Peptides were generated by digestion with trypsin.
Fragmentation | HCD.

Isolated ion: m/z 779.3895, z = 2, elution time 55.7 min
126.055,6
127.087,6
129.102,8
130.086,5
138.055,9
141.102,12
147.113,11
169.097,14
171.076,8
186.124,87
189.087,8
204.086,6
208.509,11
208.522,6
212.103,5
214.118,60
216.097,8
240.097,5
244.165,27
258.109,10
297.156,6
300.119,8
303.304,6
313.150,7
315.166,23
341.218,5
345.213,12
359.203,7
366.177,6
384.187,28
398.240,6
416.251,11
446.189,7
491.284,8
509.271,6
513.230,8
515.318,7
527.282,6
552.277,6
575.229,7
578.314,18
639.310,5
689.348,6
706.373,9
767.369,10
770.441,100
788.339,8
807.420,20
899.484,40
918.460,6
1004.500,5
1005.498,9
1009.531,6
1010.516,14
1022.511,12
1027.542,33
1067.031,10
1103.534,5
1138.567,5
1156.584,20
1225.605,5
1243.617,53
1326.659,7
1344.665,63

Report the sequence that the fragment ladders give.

At charge 2+, a precursor m/z of 779.3895 gives a neutral mass of 1556.764 Da.

y ions, from the C-terminus, starting at water plus a proton (19.018):
y1 147.113: +128.095 = K
y2 244.165: +97.052 = P
y3 345.213: +101.048 = T
y4 416.251: +71.038 = A
y5 515.318: +99.067 = V
y 770.441: +255.123 = a gap that this step does not resolve
y 899.484: +129.043 = E
y 1027.542: +128.058 = Q
y 1156.584: +129.042 = E
y 1243.617: +87.033 = S
y 1344.665: +101.048 = T
What is left from the last y ion to MH+: 213.11 = possibly G + R, or N + V (order not shown)

Series: b; read from: N-terminus; start: a proton (1.007):
b2 214.118: +213.111 = possibly G + R, or N + V (order not shown)
b3 315.166: +101.048 = T
b 788.339: +473.173 = a gap that this step does not resolve

Sequence with mass gaps: {213.111}TSEQE{255.123}VATPK.

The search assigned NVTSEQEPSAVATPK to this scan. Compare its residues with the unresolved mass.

NV weighs 213.111, for the gap of 213.111.
PSA weighs 255.122, for the gap of 255.123.
The peptide's calculated mass is 1556.768 Da.

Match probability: 0.99
Assigned peaks:
129.102  y1-H2O
130.086  y1-NH3
147.113  y1
171.076  int. TS-H2O
186.124  a2
189.087  int. TS
214.118  b2
240.097  int. EQ-H2O
244.165  y2
258.109  int. EQ
297.156  b3-H2O
315.166  b3
345.213  y3
384.187  b4-H2O
398.240  y4-H2O
416.251  y4
446.189  int. TSEQ
513.230  b5-H2O
515.318  y5
527.282  int. PSAVAT
770.441  y8
788.339  b7
899.484  y9
1009.531  y10-H2O
1010.516  y10-NH3
1027.542  y10
1138.567  y11-H2O
1156.584  y11
1225.605  y12-H2O
1243.617  y12
1326.659  y13-H2O
1344.665  y13